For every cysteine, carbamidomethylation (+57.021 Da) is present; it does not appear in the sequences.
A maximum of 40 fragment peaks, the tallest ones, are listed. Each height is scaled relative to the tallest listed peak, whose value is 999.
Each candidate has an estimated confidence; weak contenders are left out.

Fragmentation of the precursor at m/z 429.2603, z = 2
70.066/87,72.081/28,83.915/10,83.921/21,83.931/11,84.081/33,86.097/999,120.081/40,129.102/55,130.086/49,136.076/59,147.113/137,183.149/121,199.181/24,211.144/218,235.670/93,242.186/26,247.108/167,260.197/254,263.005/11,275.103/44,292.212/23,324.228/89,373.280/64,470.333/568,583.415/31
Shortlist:
1) [-17.0265]-QYLPIIK 99%
Molecular formula: C43H68N8O10; Calculated monoisotopic mass: 856.5058 Da; Explained intensity: 96%; Backbone bonds with an ion: 5 of 6; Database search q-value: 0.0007; From protein: Phenylalanine--tRNA ligase beta subunit (PSYICH_LOCUS367, A0A9P0CI58); Location: 212-218
Fragment ions:
70.066/87 (P immonium),72.081/28 (?),83.915/10 (?),83.921/21 (?),83.931/11 (?),84.081/33 (K-NH3 immonium),86.097/999 (L/I immonium),120.081/40 (?),129.102/55 (y1-H2O),130.086/49 (y1-NH3),136.076/59 (Y immonium),147.113/137 (y1),183.149/121 (LP-CO internal),199.181/24 (?),211.144/218 (LP internal),235.670/93 (y4 2+),242.186/26 (y2-H2O),247.108/167 (a2),260.197/254 (y2),263.005/11 (?),275.103/44 (b2),292.212/23 (y5 2+),324.228/89 (LPI internal),373.280/64 (y3),470.333/568 (y4),583.415/31 (y5)

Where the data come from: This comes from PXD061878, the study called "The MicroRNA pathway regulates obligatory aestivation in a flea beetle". Sample species: Psylliodes chrysocephalus. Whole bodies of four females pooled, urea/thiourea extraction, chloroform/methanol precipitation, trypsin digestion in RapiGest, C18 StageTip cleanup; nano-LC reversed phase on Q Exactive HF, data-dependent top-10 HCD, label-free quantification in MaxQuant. Conditions of this sample: material: whole body, adult females (pool of 4). Enzyme used for proteolysis: trypsin. MS/MS fragmentation: HCD.